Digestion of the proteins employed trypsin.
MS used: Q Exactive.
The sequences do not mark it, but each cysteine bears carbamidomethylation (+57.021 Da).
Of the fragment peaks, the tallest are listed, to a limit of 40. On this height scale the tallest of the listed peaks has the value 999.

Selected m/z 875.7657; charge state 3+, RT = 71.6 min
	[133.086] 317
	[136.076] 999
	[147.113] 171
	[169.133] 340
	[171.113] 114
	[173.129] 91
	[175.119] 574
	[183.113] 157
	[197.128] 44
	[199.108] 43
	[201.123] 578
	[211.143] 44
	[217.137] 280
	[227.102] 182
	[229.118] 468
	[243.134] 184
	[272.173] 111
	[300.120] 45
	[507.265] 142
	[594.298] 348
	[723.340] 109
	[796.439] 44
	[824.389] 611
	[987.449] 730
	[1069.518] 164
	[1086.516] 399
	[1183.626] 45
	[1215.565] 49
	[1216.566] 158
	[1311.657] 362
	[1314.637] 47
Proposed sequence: EVLDSRGNPTLEVEVYTESGAFGR
Reliability: strong, 90%
Mods: none
Formula: C113H177N31O41
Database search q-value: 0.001
Precursor neutral mass: 2624.275 Da
Residues whose order the peaks leave open: E1-V2, L3-T10, L11-E12, G20-G23
Assignments: 136.076 [imm(Y)]; 171.113 [int. PT-CO]; 175.119 [y1]; 199.108 [int. PT]; 201.123 [a2]; 229.118 [b2]; 243.134 [int. LE]; 507.265 [y5]; 594.298 [y6]; 723.340 [y7]; 824.389 [y8]; 987.449 [y9]; 1069.518 [b10]; 1086.516 [y10]; 1215.565 [y11]; 1311.657 [b12]; 1314.637 [y12]